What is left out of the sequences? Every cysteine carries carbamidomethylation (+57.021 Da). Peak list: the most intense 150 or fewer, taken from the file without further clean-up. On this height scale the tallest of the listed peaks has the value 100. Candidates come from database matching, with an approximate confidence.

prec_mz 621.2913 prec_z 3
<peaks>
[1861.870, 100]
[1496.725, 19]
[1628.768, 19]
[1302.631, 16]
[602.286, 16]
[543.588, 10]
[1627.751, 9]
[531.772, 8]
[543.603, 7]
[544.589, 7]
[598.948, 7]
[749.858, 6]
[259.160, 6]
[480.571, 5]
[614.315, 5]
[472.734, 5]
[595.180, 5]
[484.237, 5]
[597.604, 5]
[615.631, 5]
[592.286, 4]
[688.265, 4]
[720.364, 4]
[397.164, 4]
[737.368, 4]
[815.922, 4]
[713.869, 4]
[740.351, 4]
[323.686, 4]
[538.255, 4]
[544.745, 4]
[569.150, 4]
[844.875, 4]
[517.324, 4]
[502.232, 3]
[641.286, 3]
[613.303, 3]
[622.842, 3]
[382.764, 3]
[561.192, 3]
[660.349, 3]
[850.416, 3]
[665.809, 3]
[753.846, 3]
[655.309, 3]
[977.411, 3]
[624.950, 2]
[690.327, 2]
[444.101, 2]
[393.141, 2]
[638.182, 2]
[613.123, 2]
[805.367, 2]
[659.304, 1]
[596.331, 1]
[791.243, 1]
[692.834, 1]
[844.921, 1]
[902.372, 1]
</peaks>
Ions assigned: 517.324 [y_4]; 259.160 [y_4 2+]; 323.686 [y_5 2+ +E]; 538.255 [y_9 2+]; 602.286 [y_10 2+ +Q]; 1302.631 [y_11 +V]; 720.364 [y_12 2+ +H]; 1496.725 [y_13 +G]; 1627.751 [y_14 +M]; 659.304 [b_6]; 902.372 [b_8 +QD]; 740.351 [y_13-NH3 2+]; 805.367 [y_14-H2O 2+]; 641.286 [b_6-H2O]
Candidate peptides:
  AYMGHVQDNAEESVRR (confidence 99%)
Chemical formula: C76H120N26O27S
Theoretical neutral mass: 1860.8537 Da
Precursor error: -0.9 ppm
Share of listed intensity explained: 25%
Bond coverage: 9 of 15
Source protein: Hydantoinase/oxoprolinase family protein (BruAb2_0548, Q578G9)
Position in protein: 907-922
Organism: Brucella abortus
Residues the ladder does not order: A1-Y2, N9-E11, S13-R16

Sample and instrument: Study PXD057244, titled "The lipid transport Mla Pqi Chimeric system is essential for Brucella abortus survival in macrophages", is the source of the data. Sample origin: Brucella abortus. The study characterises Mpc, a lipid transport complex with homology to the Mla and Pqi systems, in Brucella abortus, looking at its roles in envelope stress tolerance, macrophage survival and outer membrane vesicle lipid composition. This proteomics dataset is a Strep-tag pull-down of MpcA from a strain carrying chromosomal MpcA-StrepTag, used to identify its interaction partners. Sample details: material: cell lysate; extract: Strep-tag affinity pull-down of MpcA (MagStrep XT beads). Protease for the digest: trypsin. MS/MS acquired on timsTOF Pro.